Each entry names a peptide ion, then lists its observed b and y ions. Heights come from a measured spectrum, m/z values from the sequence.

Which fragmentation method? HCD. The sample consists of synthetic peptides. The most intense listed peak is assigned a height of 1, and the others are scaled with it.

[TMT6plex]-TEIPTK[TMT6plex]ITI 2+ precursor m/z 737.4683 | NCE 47
> 331.218 0.250 "b1+"
> 460.260 1.000 "b2+"
> 564.855 0.050 "b6++"
> 573.345 0.280 "b3+"
> 621.397 0.010 "b7++"
> 670.397 0.020 "b4+"
> 703.492 0.040 "y4+"
> 771.445 0.030 "b5+"
> 804.539 0.020 "y5+"
> 901.592 0.090 "y6+"

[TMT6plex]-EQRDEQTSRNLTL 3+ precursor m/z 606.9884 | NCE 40
> 132.102 0.393 "y1+"
> 233.150 0.643 "y2+"
> 322.190 0.322 "b3++"
> 359.213 0.786 "b1+"
> 379.703 1.000 "b4++"
> 444.225 0.536 "b5++"
> 487.271 0.357 "b2+"
> 508.254 0.286 "b6++"
> 558.778 0.322 "b7++"
> 588.796 0.071 "y10++"
> 602.294 0.393 "b8++"
> 616.378 0.071 "y5+"
> 666.847 0.036 "y11++"
> 680.344 0.071 "b9++"
> 703.410 0.179 "y6+"
> 730.876 0.357 "y12++"
> 758.399 0.071 "b4+"
> 804.457 0.214 "y7+"
> 887.442 0.036 "b5+"
> 932.516 0.214 "y8+"
> 1061.559 0.143 "y9+"
> 1176.585 0.107 "y10+"

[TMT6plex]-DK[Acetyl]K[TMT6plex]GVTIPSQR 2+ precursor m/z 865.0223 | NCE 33
> 175.119 0.180 "y1+"
> 303.178 0.020 "y2+"
> 345.197 0.110 "b1+"
> 487.262 0.350 "y4+"
> 515.303 0.060 "b2+"
> 565.353 0.070 "b6++"
> 600.346 0.060 "y5+"
> 621.895 0.140 "b7++"
> 692.927 1.000 "y10++"
> 701.394 0.070 "y6+"
> 800.462 0.110 "y7+"
> 857.484 0.140 "y8+"
> 872.561 0.080 "b3+"
> 929.582 0.040 "b4+"
> 1028.651 0.050 "b5+"
> 1129.698 0.080 "b6+"
> 1214.742 0.050 "y9+"
> 1242.782 0.150 "b7+"
> 1384.847 0.080 "y10+"
> 1554.926 0.090 "b10+"

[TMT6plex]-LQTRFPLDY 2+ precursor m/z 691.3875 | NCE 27
> 297.108 0.020 "y2+"
> 343.254 0.040 "b1+"
> 364.734 0.040 "b4++"
> 438.269 0.040 "b5++"
> 471.313 0.030 "b2+"
> 507.245 0.040 "y4+"
> 543.337 0.050 "b7++"
> 572.361 0.010 "b3+"
> 600.851 1.000 "b8++"
> 654.313 0.020 "y5+"
> 728.462 0.020 "b4+"
> 875.530 0.010 "b5+"
> 911.462 0.010 "y7+"
> 1039.521 0.040 "y8+"

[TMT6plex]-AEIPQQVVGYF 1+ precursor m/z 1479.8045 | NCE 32
> 301.207 0.090 "b1+"
> 430.250 0.840 "b2+"
> 543.334 1.000 "b3+"
> 640.387 0.090 "b4+"
> 768.445 0.190 "b5+"
> 896.504 0.560 "b6+"
> 937.478 0.110 "y8+"
> 995.572 0.480 "b7+"
> 1094.641 0.280 "b8+"
> 1151.662 0.170 "b9+"
> 1314.725 0.090 "b10+"

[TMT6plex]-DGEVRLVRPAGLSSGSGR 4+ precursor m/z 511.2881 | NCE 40
> 175.119 0.650 "y1+"
> 232.140 0.060 "y2+"
> 319.172 0.090 "y3+"
> 345.197 0.240 "b1+"
> 376.194 0.380 "y4+"
> 385.566 0.040 "b8+++"
> 393.719 0.190 "b5++"
> 402.219 0.230 "b2+"
> 444.730 0.030 "y10++"
> 450.261 0.120 "b6++"
> 460.603 0.050 "b11+++"
> 463.226 0.450 "y5+"
> 471.608 0.060 "y14+++"
> 498.298 0.050 "b12+++"
> 499.795 0.140 "b7++"
> 504.630 0.950 "y15+++"
> 522.781 0.040 "y11++"
> 527.309 0.060 "b13+++"
> 531.261 1.000 "b3+"
> 550.258 0.770 "y6+"
> 556.319 0.060 "b14+++"
> 566.652 0.360 "y17+++"
> 572.315 0.180 "y12++"
> 575.327 0.110 "b15+++"
> 577.846 0.040 "b8++"
> 604.337 0.090 "b16+++"
> 623.344 0.130 "b17+++"
> 628.857 0.360 "y13++"
> 663.342 0.110 "y7+"
> 690.401 0.110 "b11++"
> 720.363 0.250 "y8+"
> 791.401 0.110 "y9+"
> 888.453 0.310 "y10+"